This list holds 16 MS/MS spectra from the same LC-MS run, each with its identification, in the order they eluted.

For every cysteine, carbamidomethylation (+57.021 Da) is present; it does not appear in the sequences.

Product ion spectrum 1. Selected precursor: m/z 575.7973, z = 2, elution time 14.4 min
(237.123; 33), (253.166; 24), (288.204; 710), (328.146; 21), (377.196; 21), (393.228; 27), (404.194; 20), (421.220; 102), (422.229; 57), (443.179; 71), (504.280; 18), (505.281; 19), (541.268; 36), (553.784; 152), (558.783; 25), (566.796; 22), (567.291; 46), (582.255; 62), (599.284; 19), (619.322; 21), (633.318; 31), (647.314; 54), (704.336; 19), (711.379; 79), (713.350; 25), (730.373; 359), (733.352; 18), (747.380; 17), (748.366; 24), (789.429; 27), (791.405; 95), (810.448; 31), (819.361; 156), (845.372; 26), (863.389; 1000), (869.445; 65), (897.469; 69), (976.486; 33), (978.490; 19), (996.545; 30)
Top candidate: TYRPETDIR - confident
Mods: none
Labelled peaks:
863.389  b7
288.204  y2
730.373  y6
421.220  b3
443.179  int(PETD)
869.445  y7-17
647.314  b5
567.291  p-17^2
237.123  a2
976.486  b8
633.318  y5
393.228  a3
845.372  b7-18
713.350  y6-17
748.366  b6
566.796  p-18^2
619.322  a5
404.194  b3-17
504.280  y4

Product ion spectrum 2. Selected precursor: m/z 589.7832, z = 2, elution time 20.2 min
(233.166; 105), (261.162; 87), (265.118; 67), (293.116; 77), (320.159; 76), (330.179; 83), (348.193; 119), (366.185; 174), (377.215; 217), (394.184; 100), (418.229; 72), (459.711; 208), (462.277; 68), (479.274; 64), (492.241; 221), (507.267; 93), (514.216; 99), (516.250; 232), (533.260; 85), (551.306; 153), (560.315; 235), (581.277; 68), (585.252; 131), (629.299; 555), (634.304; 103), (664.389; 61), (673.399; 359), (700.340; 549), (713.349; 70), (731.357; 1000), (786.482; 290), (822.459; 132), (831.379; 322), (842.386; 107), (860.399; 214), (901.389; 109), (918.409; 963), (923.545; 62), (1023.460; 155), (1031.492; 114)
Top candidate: FLSMAHDTTR - confident
Mods: none
Labelled peaks:
918.409  y8
629.299  y5
700.340  y6
831.379  y7
516.250  y9^2
492.241  y4
377.215  y3
459.711  y8^2
348.193  b3
1031.492  y9
901.389  y8-17
233.166  a2
261.162  b2
330.179  b3-18
581.277  p-17^2

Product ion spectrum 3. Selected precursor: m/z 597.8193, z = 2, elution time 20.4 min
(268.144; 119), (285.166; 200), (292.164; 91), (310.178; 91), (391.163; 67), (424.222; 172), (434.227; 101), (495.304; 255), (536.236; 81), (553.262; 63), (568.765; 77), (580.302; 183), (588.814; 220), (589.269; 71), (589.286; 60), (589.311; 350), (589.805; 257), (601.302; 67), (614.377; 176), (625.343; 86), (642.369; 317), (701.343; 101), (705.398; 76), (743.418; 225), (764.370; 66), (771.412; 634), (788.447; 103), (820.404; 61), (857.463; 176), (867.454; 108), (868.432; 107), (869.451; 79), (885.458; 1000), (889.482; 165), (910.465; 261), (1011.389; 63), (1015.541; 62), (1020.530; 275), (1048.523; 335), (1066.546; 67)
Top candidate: QRPIFENYK - confident
Mods: none
Labelled peaks:
885.458  b7
771.412  b6
589.311  p-17^2
1048.523  b8
642.369  b5
1020.530  a8
910.465  y7
495.304  b4
743.418  a6
588.814  p-18^2
285.166  b2
857.463  a7
614.377  a5
424.222  y3
268.144  b2-17
867.454  b7-18
868.432  b7-17
434.227  b7-18^2
292.164  y2-18
310.178  y2
625.343  b5-17
536.236  y4-17
391.163  int(FEN)
601.302  int(PIFEN)
553.262  y4

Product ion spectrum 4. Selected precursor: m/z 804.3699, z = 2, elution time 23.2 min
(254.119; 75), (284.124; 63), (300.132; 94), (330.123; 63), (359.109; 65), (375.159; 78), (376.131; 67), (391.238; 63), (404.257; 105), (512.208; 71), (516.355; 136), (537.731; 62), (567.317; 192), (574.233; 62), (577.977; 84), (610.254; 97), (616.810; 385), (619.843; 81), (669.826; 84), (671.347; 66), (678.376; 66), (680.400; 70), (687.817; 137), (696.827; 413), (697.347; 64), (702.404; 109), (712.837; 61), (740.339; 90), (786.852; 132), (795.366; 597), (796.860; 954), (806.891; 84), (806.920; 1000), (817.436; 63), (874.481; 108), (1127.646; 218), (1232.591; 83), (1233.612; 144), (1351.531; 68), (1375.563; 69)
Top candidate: QSCPTCGHLYGISK - confident
Mods: only the fixed ones
Labelled peaks:
795.366  p-18^2
696.827  y12^2
616.810  y11^2
567.317  y5
687.817  y12-18^2
874.481  y8
404.257  y4
740.339  y13^2
512.208  b9-18^2
680.400  y6
376.131  b3
359.109  b3-17
574.233  b5

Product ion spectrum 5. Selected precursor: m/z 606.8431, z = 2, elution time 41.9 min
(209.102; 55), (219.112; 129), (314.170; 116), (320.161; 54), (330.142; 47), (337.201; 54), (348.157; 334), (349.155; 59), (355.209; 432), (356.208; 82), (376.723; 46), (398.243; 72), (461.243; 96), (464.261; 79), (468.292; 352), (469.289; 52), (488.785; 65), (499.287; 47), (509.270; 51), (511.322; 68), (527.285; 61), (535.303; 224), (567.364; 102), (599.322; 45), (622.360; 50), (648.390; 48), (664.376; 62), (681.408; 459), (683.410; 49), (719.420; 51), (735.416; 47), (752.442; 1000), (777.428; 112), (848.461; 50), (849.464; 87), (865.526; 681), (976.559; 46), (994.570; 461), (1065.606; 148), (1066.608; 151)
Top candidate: FAELANVIHAK - confident
Mods: none
Labelled peaks:
752.442  y7
865.526  y8
994.570  y9
681.408  y6
355.209  y3
468.292  y4
348.157  b3
1066.608  y10 iso1
1065.606  y10
219.112  b2
314.170  int(AEL)
567.364  y5
461.243  b4
464.261  int(NVIH)
398.243  int(LANV)
488.785  y9-18^2
664.376  y6-17
209.102  int(HA)
320.161  a3
337.201  y3-18
330.142  b3-18
735.416  y7-17
376.723  y7^2
976.559  y9-18

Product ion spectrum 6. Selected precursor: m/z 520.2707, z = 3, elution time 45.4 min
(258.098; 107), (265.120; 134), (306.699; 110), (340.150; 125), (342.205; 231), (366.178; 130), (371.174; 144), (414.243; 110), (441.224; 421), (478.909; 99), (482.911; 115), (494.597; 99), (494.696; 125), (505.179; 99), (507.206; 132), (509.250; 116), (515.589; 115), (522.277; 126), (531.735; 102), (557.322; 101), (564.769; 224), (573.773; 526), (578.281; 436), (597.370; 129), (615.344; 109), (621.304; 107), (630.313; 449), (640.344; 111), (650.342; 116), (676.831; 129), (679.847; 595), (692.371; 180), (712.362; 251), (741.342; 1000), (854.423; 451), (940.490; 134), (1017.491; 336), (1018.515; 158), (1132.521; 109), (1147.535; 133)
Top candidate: SLVIEYIYHHER - confident
Mods: none
Labelled peaks:
741.342  y5
679.847  y10^2
573.773  y8^2
854.423  y6
630.313  y9^2
578.281  y4
441.224  y3
1017.491  y7
342.205  int(VIE)
564.769  y8-18^2
371.174  y5^2
509.250  y7^2
621.304  y9-18^2

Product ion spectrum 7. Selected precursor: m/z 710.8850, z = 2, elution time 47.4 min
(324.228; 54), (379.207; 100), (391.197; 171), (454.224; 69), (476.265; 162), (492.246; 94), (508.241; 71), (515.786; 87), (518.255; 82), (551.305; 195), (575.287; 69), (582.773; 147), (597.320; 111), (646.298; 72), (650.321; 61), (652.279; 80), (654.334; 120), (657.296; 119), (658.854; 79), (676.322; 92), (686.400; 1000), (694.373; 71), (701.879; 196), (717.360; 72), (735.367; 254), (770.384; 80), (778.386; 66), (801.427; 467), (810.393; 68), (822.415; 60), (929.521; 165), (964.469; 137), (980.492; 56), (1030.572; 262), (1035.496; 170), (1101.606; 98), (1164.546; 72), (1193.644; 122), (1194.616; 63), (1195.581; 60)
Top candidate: NLYTKDPLPFGR - confident
Mods: none
Labelled peaks:
686.400  y6
801.427  y7
1030.572  y9
735.367  b6
701.879  p-18^2
391.197  b3
929.521  y8
476.265  y4
1193.644  y10
597.320  y10^2
379.207  y3
492.246  b4
515.786  y9^2
717.360  b6-18
508.241  int(YTKD)

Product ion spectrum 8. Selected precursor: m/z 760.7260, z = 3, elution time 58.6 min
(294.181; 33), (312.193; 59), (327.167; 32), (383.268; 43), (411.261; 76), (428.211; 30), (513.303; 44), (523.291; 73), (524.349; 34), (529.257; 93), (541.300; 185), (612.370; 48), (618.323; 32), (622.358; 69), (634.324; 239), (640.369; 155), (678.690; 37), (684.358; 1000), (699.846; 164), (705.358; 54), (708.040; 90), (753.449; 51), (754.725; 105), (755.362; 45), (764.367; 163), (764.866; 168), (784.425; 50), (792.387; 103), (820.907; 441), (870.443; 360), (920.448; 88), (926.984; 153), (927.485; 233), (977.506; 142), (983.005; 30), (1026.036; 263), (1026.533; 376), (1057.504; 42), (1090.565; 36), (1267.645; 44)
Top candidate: TGAPTLVIEMPIH[Oxidation]QSSAEVQR - probable
Mods: oxidation on H13
Labelled peaks:
684.358  y18^3
820.907  y14^2
1026.533  y18^2 iso1
870.443  y15^2
1026.036  y18^2
634.324  y11^2
927.485  y16^2 iso1
541.300  b6
764.866  y13^2 iso1
699.846  y12^2
764.367  y13^2
640.369  b7
926.984  y16^2
977.506  y17^2
754.725  p-18^3
529.257  y9^2
708.040  y19^3
411.261  int(PTLV)
523.291  b6-18
622.358  b7-18
312.193  int(PTL)
753.449  b8
612.370  a7
755.362  y13-18^2
1267.645  y11
513.303  a6
1057.504  y9
524.349  int(PTLVI)
294.181  int(PTL-18)
327.167  b4
428.211  b5

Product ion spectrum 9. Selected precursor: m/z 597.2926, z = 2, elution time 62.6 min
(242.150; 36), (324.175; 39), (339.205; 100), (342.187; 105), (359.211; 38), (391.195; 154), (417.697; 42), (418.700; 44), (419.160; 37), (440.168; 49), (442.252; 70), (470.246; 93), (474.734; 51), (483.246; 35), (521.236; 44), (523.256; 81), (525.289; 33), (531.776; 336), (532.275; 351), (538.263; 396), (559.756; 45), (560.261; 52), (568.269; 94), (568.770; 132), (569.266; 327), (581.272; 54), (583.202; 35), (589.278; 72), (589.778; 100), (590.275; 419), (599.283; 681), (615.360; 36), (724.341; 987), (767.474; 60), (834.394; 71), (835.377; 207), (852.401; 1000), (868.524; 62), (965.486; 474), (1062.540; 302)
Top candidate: MPLQWFSER - confident
Mods: none
Labelled peaks:
852.401  y6
724.341  y5
965.486  y7
538.263  y4
532.275  y8^2 iso1
531.776  y8^2
1062.540  y8
835.377  y6-17
391.195  y3
342.187  b3
339.205  int(PLQ)
470.246  b4
523.256  y8-17^2
834.394  y6-18
442.252  a4
474.734  y7-17^2
521.236  y4-17
417.697  y6-18^2
324.175  b3-18
242.150  int(LQ)
483.246  y7^2

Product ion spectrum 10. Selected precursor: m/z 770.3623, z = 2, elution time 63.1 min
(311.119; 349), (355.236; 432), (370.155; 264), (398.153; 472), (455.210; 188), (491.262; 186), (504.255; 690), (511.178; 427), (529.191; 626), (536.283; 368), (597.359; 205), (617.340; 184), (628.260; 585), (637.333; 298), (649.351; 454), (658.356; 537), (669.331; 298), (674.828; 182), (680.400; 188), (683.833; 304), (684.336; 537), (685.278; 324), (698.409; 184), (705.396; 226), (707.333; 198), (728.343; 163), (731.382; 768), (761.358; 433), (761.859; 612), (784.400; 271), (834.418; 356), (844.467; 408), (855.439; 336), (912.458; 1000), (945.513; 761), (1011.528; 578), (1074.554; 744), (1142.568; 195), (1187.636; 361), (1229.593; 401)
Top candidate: [Acetyl]-MHSMVGAFTPYTR - confident
Mods: acetylation on the N-terminus
Labelled peaks:
912.458  y8
529.191  b4
761.859  p-18^2 iso1
628.260  b5
1011.528  y9
398.153  b3
761.358  p-18^2
511.178  b4-18
1229.593  y11
536.283  y4
311.119  b2
855.439  y7
685.278  b6
683.833  y12^2
637.333  y5
784.400  y6
370.155  a3
1142.568  y10
455.210  int(HSMV)
674.828  y12-18^2

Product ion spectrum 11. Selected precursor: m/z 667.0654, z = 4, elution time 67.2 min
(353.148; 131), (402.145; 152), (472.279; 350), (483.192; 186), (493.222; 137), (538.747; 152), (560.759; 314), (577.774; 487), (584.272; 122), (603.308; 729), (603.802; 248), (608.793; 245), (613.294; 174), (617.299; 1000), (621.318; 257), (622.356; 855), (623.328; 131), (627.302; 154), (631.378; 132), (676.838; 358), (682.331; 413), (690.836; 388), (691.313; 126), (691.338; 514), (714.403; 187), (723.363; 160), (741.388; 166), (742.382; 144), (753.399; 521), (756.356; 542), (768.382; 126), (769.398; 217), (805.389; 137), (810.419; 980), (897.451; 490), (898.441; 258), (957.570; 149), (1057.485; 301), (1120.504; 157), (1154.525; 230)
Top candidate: KCGFKPGEDTIFMPCSGMSGAFLK - probable
Mods: only the fixed ones
Labelled peaks:
617.299  b11^2
810.419  y8
622.356  y6
603.308  b5-18
756.356  b13^2
753.399  y7
691.338  b12^2 iso1
897.451  y9
577.774  y11^2
682.331  b12-17^2
690.836  b12^2
560.759  b10^2
1057.485  y10
621.318  b5
608.793  b11-17^2
1154.525  y11
1120.504  b10
402.145  int(PCSG)
493.222  b4

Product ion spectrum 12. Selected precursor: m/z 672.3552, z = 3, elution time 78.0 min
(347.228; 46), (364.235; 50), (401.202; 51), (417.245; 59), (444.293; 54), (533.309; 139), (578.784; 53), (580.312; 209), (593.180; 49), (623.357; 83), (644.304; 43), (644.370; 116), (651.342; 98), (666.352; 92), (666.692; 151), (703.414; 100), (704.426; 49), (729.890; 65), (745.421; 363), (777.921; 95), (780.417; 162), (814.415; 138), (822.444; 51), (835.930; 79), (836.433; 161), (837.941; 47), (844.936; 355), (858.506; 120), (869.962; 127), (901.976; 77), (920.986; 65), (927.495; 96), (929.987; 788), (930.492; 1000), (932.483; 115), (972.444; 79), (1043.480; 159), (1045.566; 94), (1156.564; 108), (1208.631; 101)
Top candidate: GVGIETLHYLNDGLWTVK - confident
Mods: none
Source protein: PUA domain-containing protein (XAT740_LOCUS50502, A0A816CCI5)
Labelled peaks:
930.492  y16^2 iso1
929.987  y16^2
844.936  y14^2
780.417  y13^2
666.692  p-18^3 iso1
533.309  y4
932.483  y8
1208.631  y10
703.414  y6
1045.566  y9
666.352  p-18^3
835.930  y14-18^2
729.890  y12^2
920.986  y16-18^2
401.202  int(GIET)
347.228  y3
Probable second peptide in the scan: IHLQYSDDALLTNILER (3+), giving b3 364.235, y3 417.245, y5 644.370, y6 745.421, y7 858.506, b8 972.444, b9 1043.480, b10 1156.564

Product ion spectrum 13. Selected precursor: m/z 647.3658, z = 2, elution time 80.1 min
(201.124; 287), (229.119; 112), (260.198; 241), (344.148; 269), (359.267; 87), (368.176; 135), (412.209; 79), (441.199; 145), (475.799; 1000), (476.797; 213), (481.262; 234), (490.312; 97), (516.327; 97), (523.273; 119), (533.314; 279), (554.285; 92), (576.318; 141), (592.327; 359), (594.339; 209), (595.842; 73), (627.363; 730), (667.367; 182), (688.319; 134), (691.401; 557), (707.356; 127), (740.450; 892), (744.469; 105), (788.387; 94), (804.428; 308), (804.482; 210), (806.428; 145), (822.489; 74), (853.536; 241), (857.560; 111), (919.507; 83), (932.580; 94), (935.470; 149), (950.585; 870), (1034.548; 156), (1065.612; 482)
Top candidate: DLDPILHMVLK - confident
Mods: none
Labelled peaks:
475.799  y8^2
740.450  y6
950.585  y8
627.363  y5
691.401  int(PILHMV)
1065.612  y9
592.327  int(PILHM)
804.428  b7
201.124  a2
533.314  y9^2
344.148  b3
260.198  y2
853.536  y7
481.262  int(LHMV)
667.367  b6
1034.548  b9
935.470  b8
441.199  b4
368.176  int(HMV)
229.119  b2
490.312  y4
554.285  b5
359.267  y3

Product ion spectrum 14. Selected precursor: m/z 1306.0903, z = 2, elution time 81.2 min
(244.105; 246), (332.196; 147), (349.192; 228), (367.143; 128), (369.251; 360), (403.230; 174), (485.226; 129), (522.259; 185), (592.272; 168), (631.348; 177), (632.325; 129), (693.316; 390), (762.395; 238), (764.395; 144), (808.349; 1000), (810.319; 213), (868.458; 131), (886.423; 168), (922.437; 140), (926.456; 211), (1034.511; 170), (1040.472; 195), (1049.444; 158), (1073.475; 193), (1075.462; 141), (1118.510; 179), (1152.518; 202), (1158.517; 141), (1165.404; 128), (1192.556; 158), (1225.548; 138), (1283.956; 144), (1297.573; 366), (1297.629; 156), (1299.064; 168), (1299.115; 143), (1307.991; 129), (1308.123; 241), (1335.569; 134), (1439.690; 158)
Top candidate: LALAFDMYDYNNTGTIDTNEMAK - probable
Mods: none
Labelled peaks:
808.349  y7
693.316  y6
1297.573  p-17^2
369.251  b4
762.395  b7
349.192  y3
1040.472  b9
631.348  b6
592.272  y5
332.196  int(LAF)

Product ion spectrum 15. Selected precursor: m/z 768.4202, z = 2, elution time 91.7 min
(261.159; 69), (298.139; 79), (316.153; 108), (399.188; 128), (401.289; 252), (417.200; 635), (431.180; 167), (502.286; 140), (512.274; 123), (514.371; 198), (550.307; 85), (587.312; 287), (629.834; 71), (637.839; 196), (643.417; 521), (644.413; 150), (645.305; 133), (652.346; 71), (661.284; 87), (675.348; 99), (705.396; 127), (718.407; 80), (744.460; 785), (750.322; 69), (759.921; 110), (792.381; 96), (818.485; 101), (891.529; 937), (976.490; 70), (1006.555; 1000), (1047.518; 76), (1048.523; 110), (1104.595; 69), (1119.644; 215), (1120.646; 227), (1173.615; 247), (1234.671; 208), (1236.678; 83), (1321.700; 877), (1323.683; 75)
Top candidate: TISDLDFTEILLR - confident
Mods: none
Labelled peaks:
1006.555  y8
891.529  y7
1321.700  y11
744.460  y6
417.200  b4
643.417  y5
401.289  y3
1120.646  y9 iso1
1119.644  y9
1234.671  y10
514.371  y4
431.180  int(SDLD)
645.305  b6
399.188  b4-18
512.274  b5-18
316.153  int(ISD)
792.381  b7
298.139  int(ISD-18)
652.346  y11-18^2

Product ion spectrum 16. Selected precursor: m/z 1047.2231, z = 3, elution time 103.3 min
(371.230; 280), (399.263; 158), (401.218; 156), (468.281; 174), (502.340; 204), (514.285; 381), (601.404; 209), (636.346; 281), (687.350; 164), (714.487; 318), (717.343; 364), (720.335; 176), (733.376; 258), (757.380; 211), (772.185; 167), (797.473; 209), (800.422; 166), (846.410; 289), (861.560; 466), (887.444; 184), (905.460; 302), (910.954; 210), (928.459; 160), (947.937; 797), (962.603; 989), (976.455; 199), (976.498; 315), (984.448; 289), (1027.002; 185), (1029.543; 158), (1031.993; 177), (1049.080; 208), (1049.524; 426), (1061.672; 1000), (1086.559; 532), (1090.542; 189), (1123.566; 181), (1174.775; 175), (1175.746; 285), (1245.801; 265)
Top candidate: VEFRPSELQMTDFENAALVTFIVLLTR - probable
Mods: none
Labelled peaks:
1061.672  y9
962.603  y8
947.937  b16^2
1086.559  b9
861.560  y7
514.285  b4-18
717.343  b12^2
714.487  y6
1245.801  y11
601.404  y5
502.340  y4

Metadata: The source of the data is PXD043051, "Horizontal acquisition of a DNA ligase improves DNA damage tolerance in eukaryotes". Organism(s): Adineta vaga. The proteins had been digested by trypsin. Instrument | timsTOF Pro.